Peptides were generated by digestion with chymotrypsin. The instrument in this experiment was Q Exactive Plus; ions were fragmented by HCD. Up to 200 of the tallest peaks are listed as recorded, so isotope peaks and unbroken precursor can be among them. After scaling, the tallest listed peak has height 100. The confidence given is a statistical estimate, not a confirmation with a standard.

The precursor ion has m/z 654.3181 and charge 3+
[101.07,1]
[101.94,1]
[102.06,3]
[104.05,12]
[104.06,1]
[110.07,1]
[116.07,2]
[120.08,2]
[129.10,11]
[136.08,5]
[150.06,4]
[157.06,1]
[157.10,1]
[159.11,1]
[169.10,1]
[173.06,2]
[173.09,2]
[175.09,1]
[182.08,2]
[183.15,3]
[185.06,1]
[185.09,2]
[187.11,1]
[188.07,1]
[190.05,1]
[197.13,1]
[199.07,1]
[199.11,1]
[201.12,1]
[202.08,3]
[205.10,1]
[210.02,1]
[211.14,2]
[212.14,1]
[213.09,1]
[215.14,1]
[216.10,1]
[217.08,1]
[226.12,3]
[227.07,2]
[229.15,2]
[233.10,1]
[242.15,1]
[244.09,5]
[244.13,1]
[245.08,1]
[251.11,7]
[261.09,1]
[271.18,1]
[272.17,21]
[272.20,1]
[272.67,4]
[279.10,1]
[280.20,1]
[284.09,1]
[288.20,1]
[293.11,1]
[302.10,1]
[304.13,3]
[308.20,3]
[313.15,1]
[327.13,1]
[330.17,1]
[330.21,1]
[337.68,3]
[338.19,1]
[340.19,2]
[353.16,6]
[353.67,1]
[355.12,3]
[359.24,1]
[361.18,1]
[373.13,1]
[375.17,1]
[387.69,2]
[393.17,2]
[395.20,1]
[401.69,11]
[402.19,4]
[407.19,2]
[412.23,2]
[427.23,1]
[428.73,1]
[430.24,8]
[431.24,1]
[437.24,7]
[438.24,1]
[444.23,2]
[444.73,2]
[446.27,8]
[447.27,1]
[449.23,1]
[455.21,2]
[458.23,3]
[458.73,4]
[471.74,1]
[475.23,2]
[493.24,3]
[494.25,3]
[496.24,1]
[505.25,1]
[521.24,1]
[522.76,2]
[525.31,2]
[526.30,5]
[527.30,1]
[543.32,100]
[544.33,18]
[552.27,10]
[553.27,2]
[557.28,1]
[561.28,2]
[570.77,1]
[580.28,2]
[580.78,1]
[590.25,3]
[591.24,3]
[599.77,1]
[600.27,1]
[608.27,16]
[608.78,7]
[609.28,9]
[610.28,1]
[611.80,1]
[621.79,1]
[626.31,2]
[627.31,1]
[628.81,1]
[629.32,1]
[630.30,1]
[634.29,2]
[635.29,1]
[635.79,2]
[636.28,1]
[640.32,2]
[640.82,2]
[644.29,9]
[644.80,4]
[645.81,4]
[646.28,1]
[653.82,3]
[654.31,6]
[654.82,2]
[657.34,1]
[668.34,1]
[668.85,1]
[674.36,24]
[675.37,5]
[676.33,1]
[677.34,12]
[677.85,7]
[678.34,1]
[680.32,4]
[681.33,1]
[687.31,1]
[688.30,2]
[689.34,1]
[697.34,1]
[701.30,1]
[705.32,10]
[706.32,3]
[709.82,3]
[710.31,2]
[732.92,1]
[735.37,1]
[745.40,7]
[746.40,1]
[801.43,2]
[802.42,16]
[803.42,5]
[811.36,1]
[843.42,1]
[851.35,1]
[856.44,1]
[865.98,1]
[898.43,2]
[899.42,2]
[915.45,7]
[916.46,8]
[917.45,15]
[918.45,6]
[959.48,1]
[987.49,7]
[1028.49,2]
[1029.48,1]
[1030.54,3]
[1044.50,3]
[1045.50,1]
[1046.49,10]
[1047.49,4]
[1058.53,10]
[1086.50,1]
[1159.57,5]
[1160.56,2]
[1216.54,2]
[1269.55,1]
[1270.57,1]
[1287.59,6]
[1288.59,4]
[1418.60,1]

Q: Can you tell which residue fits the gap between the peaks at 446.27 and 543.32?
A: Measured gap 97.05 versus residue mass 97.05: a match to proline (P).

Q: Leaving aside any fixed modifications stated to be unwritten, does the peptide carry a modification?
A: None to report.

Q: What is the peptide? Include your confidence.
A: SNKYDPPLEDGAMPSARL
Confidence: very strong
Competing matches: none

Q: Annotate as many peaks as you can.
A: 102.06 is imm(E), 104.05 is imm(M), 136.08 is imm(Y), 157.10 is int. PS-CO, 173.06 is int. DG, 183.15 is int. PL-CO, 185.06 is b2-NH3, 185.09 is int. PS, 202.08 is b2, 211.14 is int. PL, 213.09 is int. DP, 217.08 is int. ED-CO, 227.07 is int. ED-H2O, 244.09 is int. DGA, 245.08 is int. ED, 271.18 is y2-NH3, 272.17 is y5++, 272.67 is y5++ iso1, 279.10 is int. YD, 284.09 is int. EDG-H2O, 288.20 is y2, 302.10 is int. EDG, 308.20 is int. PPL, 313.15 is b3-NH3, 330.17 is b3, 337.68 is y6++, 338.19 is y6++ iso1, 340.19 is int. PLE, 353.16 is b6++, 353.67 is b6++ iso1, 359.24 is y3, 373.13 is int. EDGA, 393.17 is b7-NH3++, 401.69 is b7++, 402.19 is b7++ iso1, 407.19 is int. KYD, 412.23 is int. PSAR, 437.24 is int. PPLE, 438.24 is int. PPLE iso1, 446.27 is y4, 447.27 is y4 iso1, 449.23 is b8-H2O++, 455.21 is int. PLED, 458.23 is b8++, 475.23 is b4-H2O, 493.24 is b4, 521.24 is int. NKYD, 522.76 is b9++, 525.31 is y5-H2O, 526.30 is y5-NH3, 527.30 is y5-NH3 iso1, 543.32 is y5, 544.33 is y5 iso1, 552.27 is int. PPLED, 553.27 is int. PPLED iso1, 590.25 is b5-H2O, 591.24 is b5-NH3, 599.77 is b11-H2O++, 600.27 is b11-NH3++, 608.27 is b5, 608.78 is b11++, 609.28 is b11++ iso1, 628.81 is y12++, 644.29 is b12++, 644.80 is b12++ iso1, 657.34 is y6-NH3, 668.34 is y13-H2O++, 674.36 is y6, 675.37 is y6 iso1, 677.34 is y13++, 677.85 is y13++ iso1, 687.31 is b6-H2O, 701.30 is b13-NH3++, 705.32 is b6, 706.32 is b6 iso1, 709.82 is b13++, 710.31 is b13++ iso1, 745.40 is y7, 746.40 is y7 iso1, 802.42 is y8, 803.42 is y8 iso1, 898.43 is b8-NH3, 915.45 is b8, 916.46 is b8 iso1, 917.45 is y9, 918.45 is y9 iso1, 1028.49 is y10-H2O, 1044.50 is b9, 1045.50 is b9 iso1, 1046.49 is y10, 1047.49 is y10 iso1, 1159.57 is y11, 1216.54 is b11, 1287.59 is b12, 1288.59 is b12 iso1

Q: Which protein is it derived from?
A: F-actin-capping protein subunit beta (CAPZB, P47756), residues 76 to 93.

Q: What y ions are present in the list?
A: y2, y3, y4, y5, y6, y7, y8, y9, y10, y11, y12 and y13.

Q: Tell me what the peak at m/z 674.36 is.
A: The signal at m/z 674.36 is annotated y6: the last 6 residues (MPSARL), charge 1+.